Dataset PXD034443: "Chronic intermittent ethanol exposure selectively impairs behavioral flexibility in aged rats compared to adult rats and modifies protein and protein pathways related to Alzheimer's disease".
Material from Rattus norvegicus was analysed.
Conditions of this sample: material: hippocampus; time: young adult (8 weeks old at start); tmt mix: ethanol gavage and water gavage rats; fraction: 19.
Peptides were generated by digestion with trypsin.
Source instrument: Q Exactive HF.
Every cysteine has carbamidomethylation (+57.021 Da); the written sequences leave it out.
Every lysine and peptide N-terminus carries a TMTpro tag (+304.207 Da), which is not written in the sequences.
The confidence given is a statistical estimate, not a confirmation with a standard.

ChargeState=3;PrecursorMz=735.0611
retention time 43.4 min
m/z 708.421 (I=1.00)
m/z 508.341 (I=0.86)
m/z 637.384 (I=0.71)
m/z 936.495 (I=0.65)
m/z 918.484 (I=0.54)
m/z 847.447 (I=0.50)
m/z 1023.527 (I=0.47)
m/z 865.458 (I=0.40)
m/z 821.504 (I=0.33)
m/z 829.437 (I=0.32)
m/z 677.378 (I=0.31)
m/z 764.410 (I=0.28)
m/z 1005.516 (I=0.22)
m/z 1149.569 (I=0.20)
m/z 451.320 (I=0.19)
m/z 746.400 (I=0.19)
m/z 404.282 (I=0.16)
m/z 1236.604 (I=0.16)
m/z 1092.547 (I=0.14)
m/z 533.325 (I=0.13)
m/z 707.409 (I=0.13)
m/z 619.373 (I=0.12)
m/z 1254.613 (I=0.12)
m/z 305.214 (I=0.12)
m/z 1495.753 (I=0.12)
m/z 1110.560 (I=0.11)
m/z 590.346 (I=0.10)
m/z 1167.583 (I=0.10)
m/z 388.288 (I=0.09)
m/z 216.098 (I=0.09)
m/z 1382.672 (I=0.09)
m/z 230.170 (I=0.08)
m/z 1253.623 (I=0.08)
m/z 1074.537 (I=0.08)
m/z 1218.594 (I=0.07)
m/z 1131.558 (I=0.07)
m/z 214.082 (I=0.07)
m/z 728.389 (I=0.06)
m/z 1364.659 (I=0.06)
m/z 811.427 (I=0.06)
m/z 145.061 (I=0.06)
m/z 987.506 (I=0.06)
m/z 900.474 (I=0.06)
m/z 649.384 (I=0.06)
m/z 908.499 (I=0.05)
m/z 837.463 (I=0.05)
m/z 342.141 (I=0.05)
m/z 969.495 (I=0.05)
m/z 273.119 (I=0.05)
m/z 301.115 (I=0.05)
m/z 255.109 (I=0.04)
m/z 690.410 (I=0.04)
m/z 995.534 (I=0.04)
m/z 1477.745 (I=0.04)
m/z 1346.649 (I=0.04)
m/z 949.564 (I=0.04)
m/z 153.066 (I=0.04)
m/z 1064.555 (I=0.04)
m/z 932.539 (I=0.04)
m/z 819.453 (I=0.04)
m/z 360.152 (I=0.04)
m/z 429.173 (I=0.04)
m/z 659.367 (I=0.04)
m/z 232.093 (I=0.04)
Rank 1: VEGSSTASSGSQLAEGK
Posterior probability: 99%
Not ruled out: none
Modifications: only the fixed ones
Elemental formula: C79[13C]14H157N21[15N]4O35
Precursor mass error: -0.5 ppm
Order not fixed by the main ion series: none
Matched peaks:
m/z 708.421 (I=1.00) = y4
m/z 508.341 (I=0.86) = y2
m/z 637.384 (I=0.71) = y3
m/z 936.495 (I=0.65) = b7
m/z 918.484 (I=0.54) = b7-H2O
m/z 847.447 (I=0.50) = b6-H2O
m/z 1023.527 (I=0.47) = b8
m/z 865.458 (I=0.40) = b6
m/z 821.504 (I=0.33) = y5
m/z 829.437 (I=0.32) = unknown
m/z 677.378 (I=0.31) = b4
m/z 764.410 (I=0.28) = b5
m/z 1005.516 (I=0.22) = b8-H2O
m/z 1149.569 (I=0.20) = b10-H2O
m/z 451.320 (I=0.19) = y1
m/z 746.400 (I=0.19) = b5-H2O
m/z 404.282 (I=0.16) = b1
m/z 1236.604 (I=0.16) = b11-H2O
m/z 1092.547 (I=0.14) = b9-H2O
m/z 533.325 (I=0.13) = b2
m/z 707.409 (I=0.13) = unknown
m/z 619.373 (I=0.12) = y3-H2O
m/z 1254.613 (I=0.12) = b11
m/z 305.214 (I=0.12) = whole tag
m/z 1495.753 (I=0.12) = b13
m/z 1110.560 (I=0.11) = b9
m/z 590.346 (I=0.10) = b3
m/z 1167.583 (I=0.10) = b10
m/z 388.288 (I=0.09) = unknown
m/z 216.098 (I=0.09) = internal SQ
m/z 1382.672 (I=0.09) = b12
m/z 230.170 (I=0.08) = unknown
m/z 1253.623 (I=0.08) = unknown
m/z 1074.537 (I=0.08) = unknown
m/z 1218.594 (I=0.07) = unknown
m/z 1131.558 (I=0.07) = unknown
m/z 214.082 (I=0.07) = internal GSS-H2O
m/z 728.389 (I=0.06) = unknown
m/z 1364.659 (I=0.06) = b12-H2O
m/z 811.427 (I=0.06) = unknown
m/z 145.061 (I=0.06) = internal GS
m/z 987.506 (I=0.06) = unknown
m/z 900.474 (I=0.06) = unknown
m/z 649.384 (I=0.06) = a4
m/z 908.499 (I=0.05) = a7
m/z 837.463 (I=0.05) = a6
m/z 342.141 (I=0.05) = unknown
m/z 969.495 (I=0.05) = unknown
m/z 273.119 (I=0.05) = internal GSQ
m/z 301.115 (I=0.05) = unknown
m/z 255.109 (I=0.04) = internal GSQ-H2O
m/z 690.410 (I=0.04) = y4-H2O
m/z 995.534 (I=0.04) = a8
m/z 1477.745 (I=0.04) = b13-H2O
m/z 1346.649 (I=0.04) = unknown
m/z 949.564 (I=0.04) = y6
m/z 153.066 (I=0.04) = unknown
m/z 1064.555 (I=0.04) = unknown
m/z 932.539 (I=0.04) = y6-NH3
m/z 819.453 (I=0.04) = unknown
m/z 360.152 (I=0.04) = internal SGSQ
m/z 429.173 (I=0.04) = unknown
m/z 659.367 (I=0.04) = b4-H2O
m/z 232.093 (I=0.04) = internal GSS